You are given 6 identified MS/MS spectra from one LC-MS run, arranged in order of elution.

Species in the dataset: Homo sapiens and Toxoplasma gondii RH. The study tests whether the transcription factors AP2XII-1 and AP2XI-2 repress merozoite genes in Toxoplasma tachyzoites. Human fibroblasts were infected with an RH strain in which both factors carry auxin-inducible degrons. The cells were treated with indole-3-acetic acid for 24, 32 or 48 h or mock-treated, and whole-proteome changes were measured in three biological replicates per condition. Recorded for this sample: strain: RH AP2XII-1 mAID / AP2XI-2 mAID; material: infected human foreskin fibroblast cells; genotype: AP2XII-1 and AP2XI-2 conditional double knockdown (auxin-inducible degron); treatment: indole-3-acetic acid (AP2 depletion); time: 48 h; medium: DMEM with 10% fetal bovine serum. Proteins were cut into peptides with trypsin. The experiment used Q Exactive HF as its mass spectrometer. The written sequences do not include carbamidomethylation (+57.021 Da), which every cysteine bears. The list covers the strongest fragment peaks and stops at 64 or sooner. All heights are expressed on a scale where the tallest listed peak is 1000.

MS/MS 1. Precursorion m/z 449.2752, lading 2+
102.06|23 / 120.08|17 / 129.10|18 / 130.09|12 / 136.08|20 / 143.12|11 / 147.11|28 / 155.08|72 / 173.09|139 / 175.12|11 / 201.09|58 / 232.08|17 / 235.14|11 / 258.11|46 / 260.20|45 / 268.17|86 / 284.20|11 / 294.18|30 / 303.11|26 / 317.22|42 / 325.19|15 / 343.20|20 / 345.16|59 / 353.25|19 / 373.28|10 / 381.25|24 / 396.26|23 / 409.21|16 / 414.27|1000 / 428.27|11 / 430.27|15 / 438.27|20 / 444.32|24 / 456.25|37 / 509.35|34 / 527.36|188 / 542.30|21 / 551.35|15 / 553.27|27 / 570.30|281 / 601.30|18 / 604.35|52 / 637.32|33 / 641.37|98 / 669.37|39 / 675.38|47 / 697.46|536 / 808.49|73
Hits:
* AEGIIPGIK, probability 99%
Mods: none
Calculated monoisotopic mass: 896.5331 Da
Protein match: Fructose-bisphosphate aldolase 1 (ald-1, Q8I8I2)
Position in protein: 99-107
Neutral mass: 896.536 Da
Assignments:
102.06|23 [immonium E] / 120.08|17 [?] / 129.10|18 [y1-H2O] / 130.09|12 [y1-NH3] / 136.08|20 [?] / 143.12|11 [?] / 147.11|28 [y1] / 155.08|72 [internal PG] / 173.09|139 [a2] / 175.12|11 [?] / 201.09|58 [b2] / 232.08|17 [?] / 235.14|11 [?] / 258.11|46 [b3] / 260.20|45 [y2] / 268.17|86 [internal IPG] / 284.20|11 [internal GII] / 294.18|30 [?] / 303.11|26 [?] / 317.22|42 [y3] / 325.19|15 [?] / 343.20|20 [?] / 345.16|59 [?] / 353.25|19 [?] / 373.28|10 [?] / 381.25|24 [internal GIIP] / 396.26|23 [y4-H2O] / 409.21|16 [?] / 414.27|1000 [y4] / 428.27|11 [?] / 430.27|15 [?] / 438.27|20 [?] / 444.32|24 [?] / 456.25|37 [?] / 509.35|34 [?] / 527.36|188 [y5] / 542.30|21 [?] / 551.35|15 [?] / 553.27|27 [?] / 570.30|281 [?] / 601.30|18 [?] / 604.35|52 [?] / 637.32|33 [?] / 641.37|98 [?] / 669.37|39 [?] / 675.38|47 [?] / 697.46|536 [y7] / 808.49|73 [y8-H2O]
Probably co-isolated: LRGENVACALLK, 3+, precursor 448.59. Ions: y3 373.28, y4 444.32, b4 456.25, b5 570.30, y5 604.35, b6 669.37, y6 675.38

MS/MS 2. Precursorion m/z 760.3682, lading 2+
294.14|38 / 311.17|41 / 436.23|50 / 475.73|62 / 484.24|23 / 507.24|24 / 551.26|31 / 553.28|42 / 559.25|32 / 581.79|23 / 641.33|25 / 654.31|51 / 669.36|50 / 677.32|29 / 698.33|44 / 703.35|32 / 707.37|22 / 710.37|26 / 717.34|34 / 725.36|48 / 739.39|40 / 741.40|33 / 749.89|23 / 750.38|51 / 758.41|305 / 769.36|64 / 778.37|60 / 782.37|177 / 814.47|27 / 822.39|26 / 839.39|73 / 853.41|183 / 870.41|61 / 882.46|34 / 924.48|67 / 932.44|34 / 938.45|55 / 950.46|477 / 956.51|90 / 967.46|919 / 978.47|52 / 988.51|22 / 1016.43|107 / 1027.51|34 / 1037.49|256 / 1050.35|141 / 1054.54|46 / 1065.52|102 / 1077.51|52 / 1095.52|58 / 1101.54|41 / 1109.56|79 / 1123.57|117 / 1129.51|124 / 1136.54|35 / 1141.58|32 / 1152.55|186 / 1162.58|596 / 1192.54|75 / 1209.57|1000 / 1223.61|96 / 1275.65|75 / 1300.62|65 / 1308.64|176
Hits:
* NPVGGQPTAFDFNR, probability 99%
Mods: none
Calculated monoisotopic mass: 1518.7215 Da
Protein match: Nuclear associated protein, putative (BN1205_091630, B6KFA1)
Position in protein: 246-259
Neutral mass: 1518.722 Da
Assignments:
294.14|38 [b3-NH3] / 311.17|41 [b3] / 436.23|50 [y3] / 475.73|62 [?] / 484.24|23 [y8 2+] / 507.24|24 [?] / 551.26|31 [y4] / 553.28|42 [?] / 559.25|32 [?] / 581.79|23 [?] / 641.33|25 [?] / 654.31|51 [?] / 669.36|50 [?] / 677.32|29 [?] / 698.33|44 [y5] / 703.35|32 [y13 2+] / 707.37|22 [?] / 710.37|26 [?] / 717.34|34 [?] / 725.36|48 [?] / 739.39|40 [?] / 741.40|33 [?] / 749.89|23 [?] / 750.38|51 [?] / 758.41|305 [?] / 769.36|64 [y6] / 778.37|60 [?] / 782.37|177 [?] / 814.47|27 [?] / 822.39|26 [?] / 839.39|73 [?] / 853.41|183 [?] / 870.41|61 [y7] / 882.46|34 [?] / 924.48|67 [?] / 932.44|34 [?] / 938.45|55 [?] / 950.46|477 [?] / 956.51|90 [?] / 967.46|919 [y8] / 978.47|52 [?] / 988.51|22 [?] / 1016.43|107 [?] / 1027.51|34 [?] / 1037.49|256 [?] / 1050.35|141 [?] / 1054.54|46 [?] / 1065.52|102 [?] / 1077.51|52 [y9-H2O] / 1095.52|58 [y9] / 1101.54|41 [?] / 1109.56|79 [?] / 1123.57|117 [?] / 1129.51|124 [?] / 1136.54|35 [?] / 1141.58|32 [?] / 1152.55|186 [y10] / 1162.58|596 [?] / 1192.54|75 [y11-NH3] / 1209.57|1000 [y11] / 1223.61|96 [?] / 1275.65|75 [?] / 1300.62|65 [?] / 1308.64|176 [y12]
Probably co-isolated: SKNPEIVNTASVSPAGAFDASSK, 3+, precursor 759.72. Ions: y5 507.24, y6 654.31, b6 669.36, y8 782.37, y9 853.41, y10 950.46, y11 1037.49

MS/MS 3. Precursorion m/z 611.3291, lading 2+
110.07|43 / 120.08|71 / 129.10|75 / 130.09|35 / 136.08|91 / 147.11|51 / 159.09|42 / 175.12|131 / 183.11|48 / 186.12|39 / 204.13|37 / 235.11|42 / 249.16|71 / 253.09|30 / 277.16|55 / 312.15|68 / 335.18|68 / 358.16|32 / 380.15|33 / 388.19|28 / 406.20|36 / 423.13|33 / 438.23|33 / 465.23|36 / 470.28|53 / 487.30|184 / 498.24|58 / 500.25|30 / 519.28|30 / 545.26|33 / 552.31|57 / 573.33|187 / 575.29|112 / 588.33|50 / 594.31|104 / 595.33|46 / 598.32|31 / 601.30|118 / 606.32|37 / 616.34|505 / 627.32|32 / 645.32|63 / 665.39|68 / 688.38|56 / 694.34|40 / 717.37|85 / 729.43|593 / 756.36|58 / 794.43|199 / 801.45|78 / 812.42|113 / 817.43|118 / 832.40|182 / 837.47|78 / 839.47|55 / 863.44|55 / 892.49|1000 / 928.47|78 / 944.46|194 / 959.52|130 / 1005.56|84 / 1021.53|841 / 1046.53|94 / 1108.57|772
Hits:
* LSEYIENVVR, probability 99%
Mods: none
Calculated monoisotopic mass: 1220.6401 Da
Protein match: Putative M phase phosphoprotein MPP10 (BN1205_095520, B6K8K9)
Position in protein: 609-618
Neutral mass: 1220.644 Da
Assignments:
110.07|43 [?] / 120.08|71 [?] / 129.10|75 [?] / 130.09|35 [?] / 136.08|91 [immonium Y] / 147.11|51 [?] / 159.09|42 [?] / 175.12|131 [y1] / 183.11|48 [b2-H2O] / 186.12|39 [?] / 204.13|37 [?] / 235.11|42 [?] / 249.16|71 [internal YI-CO] / 253.09|30 [?] / 277.16|55 [internal YI] / 312.15|68 [b3-H2O] / 335.18|68 [?] / 358.16|32 [?] / 380.15|33 [internal SEY] / 388.19|28 [internal EYI-H2O] / 406.20|36 [internal EYI] / 423.13|33 [?] / 438.23|33 [y7-NH3 2+] / 465.23|36 [?] / 470.28|53 [y4-NH3] / 487.30|184 [y4] / 498.24|58 [?] / 500.25|30 [?] / 519.28|30 [?] / 545.26|33 [?] / 552.31|57 [?] / 573.33|187 [?] / 575.29|112 [?] / 588.33|50 [?] / 594.31|104 [?] / 595.33|46 [?] / 598.32|31 [?] / 601.30|118 [?] / 606.32|37 [b5] / 616.34|505 [y5] / 627.32|32 [?] / 645.32|63 [?] / 665.39|68 [?] / 688.38|56 [?] / 694.34|40 [?] / 717.37|85 [?] / 729.43|593 [y6] / 756.36|58 [?] / 794.43|199 [?] / 801.45|78 [?] / 812.42|113 [?] / 817.43|118 [?] / 832.40|182 [?] / 837.47|78 [?] / 839.47|55 [?] / 863.44|55 [?] / 892.49|1000 [y7] / 928.47|78 [?] / 944.46|194 [?] / 959.52|130 [?] / 1005.56|84 [?] / 1021.53|841 [y8] / 1046.53|94 [?] / 1108.57|772 [y9]

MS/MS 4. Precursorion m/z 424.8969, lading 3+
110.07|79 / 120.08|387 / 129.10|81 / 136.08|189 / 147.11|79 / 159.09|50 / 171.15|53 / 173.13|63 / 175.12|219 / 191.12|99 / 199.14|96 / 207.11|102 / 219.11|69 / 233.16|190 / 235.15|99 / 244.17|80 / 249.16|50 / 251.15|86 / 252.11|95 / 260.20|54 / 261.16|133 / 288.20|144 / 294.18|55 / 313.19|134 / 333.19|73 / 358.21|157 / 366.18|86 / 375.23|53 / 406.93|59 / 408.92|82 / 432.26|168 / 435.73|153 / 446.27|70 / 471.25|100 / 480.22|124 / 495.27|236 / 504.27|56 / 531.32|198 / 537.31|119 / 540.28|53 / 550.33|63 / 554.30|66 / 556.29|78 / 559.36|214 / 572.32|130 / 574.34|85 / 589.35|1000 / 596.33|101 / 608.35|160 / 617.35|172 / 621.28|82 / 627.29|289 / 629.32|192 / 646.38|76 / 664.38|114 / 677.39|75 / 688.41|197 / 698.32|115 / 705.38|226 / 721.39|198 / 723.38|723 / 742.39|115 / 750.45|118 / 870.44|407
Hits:
* LFAAFDLHNPK, probability 99%
Mods: none
Calculated monoisotopic mass: 1271.6663 Da
Protein match: Nucleolar protein 9 (BN1205_086490, V4YZN6)
Position in protein: 522-532
Neutral mass: 1271.669 Da
Assignments:
110.07|79 [immonium H] / 120.08|387 [immonium F] / 129.10|81 [y1-H2O] / 136.08|189 [?] / 147.11|79 [y1] / 159.09|50 [?] / 171.15|53 [?] / 173.13|63 [?] / 175.12|219 [?] / 191.12|99 [?] / 199.14|96 [?] / 207.11|102 [?] / 219.11|69 [?] / 233.16|190 [a2] / 235.15|99 [?] / 244.17|80 [y2] / 249.16|50 [?] / 251.15|86 [?] / 252.11|95 [?] / 260.20|54 [?] / 261.16|133 [b2] / 288.20|144 [?] / 294.18|55 [?] / 313.19|134 [?] / 333.19|73 [?] / 358.21|157 [y3] / 366.18|86 [internal DLH] / 375.23|53 [?] / 406.93|59 [?] / 408.92|82 [?] / 432.26|168 [?] / 435.73|153 [y7 2+] / 446.27|70 [?] / 471.25|100 [y8 2+] / 480.22|124 [internal DLHN] / 495.27|236 [y4] / 504.27|56 [?] / 531.32|198 [?] / 537.31|119 [?] / 540.28|53 [?] / 550.33|63 [?] / 554.30|66 [?] / 556.29|78 [?] / 559.36|214 [?] / 572.32|130 [?] / 574.34|85 [?] / 589.35|1000 [?] / 596.33|101 [?] / 608.35|160 [y5] / 617.35|172 [?] / 621.28|82 [?] / 627.29|289 [?] / 629.32|192 [?] / 646.38|76 [?] / 664.38|114 [?] / 677.39|75 [?] / 688.41|197 [?] / 698.32|115 [?] / 705.38|226 [?] / 721.39|198 [?] / 723.38|723 [y6] / 742.39|115 [?] / 750.45|118 [?] / 870.44|407 [y7]

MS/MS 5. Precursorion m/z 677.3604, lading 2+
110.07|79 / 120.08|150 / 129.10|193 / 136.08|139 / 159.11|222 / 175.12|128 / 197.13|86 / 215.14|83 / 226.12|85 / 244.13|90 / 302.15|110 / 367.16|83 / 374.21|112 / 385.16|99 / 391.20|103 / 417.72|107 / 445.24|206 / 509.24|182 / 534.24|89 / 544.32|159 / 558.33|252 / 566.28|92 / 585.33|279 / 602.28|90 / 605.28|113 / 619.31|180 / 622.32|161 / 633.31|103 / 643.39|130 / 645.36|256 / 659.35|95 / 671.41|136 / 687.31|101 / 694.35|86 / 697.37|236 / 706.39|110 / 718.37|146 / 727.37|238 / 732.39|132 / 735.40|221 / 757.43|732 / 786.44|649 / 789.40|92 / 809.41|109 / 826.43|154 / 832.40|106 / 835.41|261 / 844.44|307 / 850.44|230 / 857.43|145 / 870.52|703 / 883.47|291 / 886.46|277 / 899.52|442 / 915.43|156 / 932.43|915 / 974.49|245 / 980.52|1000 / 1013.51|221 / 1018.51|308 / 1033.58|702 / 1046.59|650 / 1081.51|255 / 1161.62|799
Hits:
* KDFLDIIASGM[Oxidation]K, probability 90%
Mods: oxidation on M11
Calculated monoisotopic mass: 1352.7010 Da
Protein match: Triosephosphate isomerase (BN1205_066900, B9PMJ9)
Position in protein: 239-250
Neutral mass: 1352.706 Da
Assignments:
110.07|79 [?] / 120.08|150 [immonium F] / 129.10|193 [y1-H2O] / 136.08|139 [?] / 159.11|222 [?] / 175.12|128 [?] / 197.13|86 [?] / 215.14|83 [?] / 226.12|85 [b2-H2O] / 244.13|90 [b2] / 302.15|110 [?] / 367.16|83 [?] / 374.21|112 [?] / 385.16|99 [?] / 391.20|103 [b3] / 417.72|107 [?] / 445.24|206 [y5-CH4SO] / 509.24|182 [y5] / 534.24|89 [?] / 544.32|159 [?] / 558.33|252 [?] / 566.28|92 [?] / 585.33|279 [?] / 602.28|90 [b5-NH3] / 605.28|113 [?] / 619.31|180 [b5] / 622.32|161 [y6] / 633.31|103 [?] / 643.39|130 [?] / 645.36|256 [precursor-CH4SO 2+] / 659.35|95 [?] / 671.41|136 [y7-CH4SO] / 687.31|101 [?] / 694.35|86 [?] / 697.37|236 [?] / 706.39|110 [?] / 718.37|146 [y7-NH3] / 727.37|238 [?] / 732.39|132 [b6] / 735.40|221 [y7] / 757.43|732 [?] / 786.44|649 [y8-CH4SO] / 789.40|92 [?] / 809.41|109 [?] / 826.43|154 [?] / 832.40|106 [?] / 835.41|261 [?] / 844.44|307 [?] / 850.44|230 [y8] / 857.43|145 [?] / 870.52|703 [?] / 883.47|291 [?] / 886.46|277 [?] / 899.52|442 [y9-CH4SO] / 915.43|156 [?] / 932.43|915 [?] / 974.49|245 [?] / 980.52|1000 [?] / 1013.51|221 [?] / 1018.51|308 [?] / 1033.58|702 [?] / 1046.59|650 [y10-CH4SO] / 1081.51|255 [?] / 1161.62|799 [y11-CH4SO]

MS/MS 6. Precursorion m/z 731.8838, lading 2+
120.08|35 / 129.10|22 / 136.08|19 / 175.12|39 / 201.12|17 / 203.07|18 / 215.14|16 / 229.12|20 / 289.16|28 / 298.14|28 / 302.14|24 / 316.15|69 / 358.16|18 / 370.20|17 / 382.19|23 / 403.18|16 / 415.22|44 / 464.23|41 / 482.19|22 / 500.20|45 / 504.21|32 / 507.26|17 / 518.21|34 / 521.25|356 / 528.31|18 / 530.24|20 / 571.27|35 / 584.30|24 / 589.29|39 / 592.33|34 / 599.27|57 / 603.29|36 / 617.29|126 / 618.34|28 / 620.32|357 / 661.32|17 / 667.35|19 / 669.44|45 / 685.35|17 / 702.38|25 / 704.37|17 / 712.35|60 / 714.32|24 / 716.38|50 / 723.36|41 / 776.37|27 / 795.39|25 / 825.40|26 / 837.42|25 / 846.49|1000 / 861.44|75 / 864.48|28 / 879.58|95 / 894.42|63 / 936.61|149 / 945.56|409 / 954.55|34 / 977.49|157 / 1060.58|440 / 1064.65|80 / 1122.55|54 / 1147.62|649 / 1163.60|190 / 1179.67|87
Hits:
* SDLSDVILVGGMTR, probability 99%
Mods: none
Calculated monoisotopic mass: 1461.7497 Da
Protein match: Heat shock protein (BN1205_000570, B6KHU4)
Position in protein: 432-445
Neutral mass: 1461.753 Da
Assignments:
120.08|35 [?] / 129.10|22 [?] / 136.08|19 [?] / 175.12|39 [y1] / 201.12|17 [internal LS] / 203.07|18 [b2] / 215.14|16 [?] / 229.12|20 [internal DL] / 289.16|28 [?] / 298.14|28 [b3-H2O] / 302.14|24 [internal SDV] / 316.15|69 [b3] / 358.16|18 [?] / 370.20|17 [?] / 382.19|23 [?] / 403.18|16 [b4] / 415.22|44 [internal LSDV] / 464.23|41 [y4] / 482.19|22 [?] / 500.20|45 [b5-H2O] / 504.21|32 [?] / 507.26|17 [?] / 518.21|34 [b5] / 521.25|356 [y5] / 528.31|18 [?] / 530.24|20 [?] / 571.27|35 [?] / 584.30|24 [?] / 589.29|39 [a6] / 592.33|34 [?] / 599.27|57 [b6-H2O] / 603.29|36 [y6-NH3] / 617.29|126 [b6] / 618.34|28 [?] / 620.32|357 [y6] / 661.32|17 [?] / 667.35|19 [?] / 669.44|45 [?] / 685.35|17 [?] / 702.38|25 [?] / 704.37|17 [?] / 712.35|60 [b7-H2O] / 714.32|24 [?] / 716.38|50 [y7-NH3] / 723.36|41 [?] / 776.37|27 [?] / 795.39|25 [?] / 825.40|26 [?] / 837.42|25 [?] / 846.49|1000 [y8] / 861.44|75 [?] / 864.48|28 [?] / 879.58|95 [?] / 894.42|63 [?] / 936.61|149 [?] / 945.56|409 [y9] / 954.55|34 [?] / 977.49|157 [?] / 1060.58|440 [y10] / 1064.65|80 [?] / 1122.55|54 [?] / 1147.62|649 [y11] / 1163.60|190 [?] / 1179.67|87 [?]